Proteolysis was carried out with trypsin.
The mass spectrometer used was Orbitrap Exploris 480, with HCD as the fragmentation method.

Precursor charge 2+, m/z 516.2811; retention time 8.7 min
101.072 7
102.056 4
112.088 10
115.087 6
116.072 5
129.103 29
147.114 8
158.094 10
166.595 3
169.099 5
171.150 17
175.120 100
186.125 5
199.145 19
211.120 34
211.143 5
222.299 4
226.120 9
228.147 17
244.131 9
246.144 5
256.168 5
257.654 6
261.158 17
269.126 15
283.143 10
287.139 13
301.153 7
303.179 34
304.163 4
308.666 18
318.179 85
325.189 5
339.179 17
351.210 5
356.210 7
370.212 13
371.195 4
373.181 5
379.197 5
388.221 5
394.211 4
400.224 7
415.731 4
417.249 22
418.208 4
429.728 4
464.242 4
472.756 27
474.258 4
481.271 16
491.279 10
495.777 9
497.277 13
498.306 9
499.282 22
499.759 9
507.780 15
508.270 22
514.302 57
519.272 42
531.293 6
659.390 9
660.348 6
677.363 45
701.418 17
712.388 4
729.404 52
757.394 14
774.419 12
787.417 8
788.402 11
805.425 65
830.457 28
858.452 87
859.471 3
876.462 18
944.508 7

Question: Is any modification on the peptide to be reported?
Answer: No, none to report.

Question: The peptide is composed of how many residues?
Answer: Residue count: 9.

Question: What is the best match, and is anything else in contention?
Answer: SGLDKIDQR [high]

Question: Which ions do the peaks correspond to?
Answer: immonium Q at 101.072, immonium R-17 at 112.088, y1-17 at 158.094, y1 at 175.120, y2 at 303.179, b4 at 373.181, y6-17^2 at 379.197, y3 at 418.208, y4 at 531.293, y5 at 659.390, y6-17 at 757.394, y6 at 774.419
Probable co-eluting peptide: ARQYPLER (2+, m/z 516.79): b2 at 228.147, y2 at 304.163, y3 at 417.249, y4 at 514.302, b4 at 519.272, y5 at 677.363, y6 at 805.425, b7 at 858.452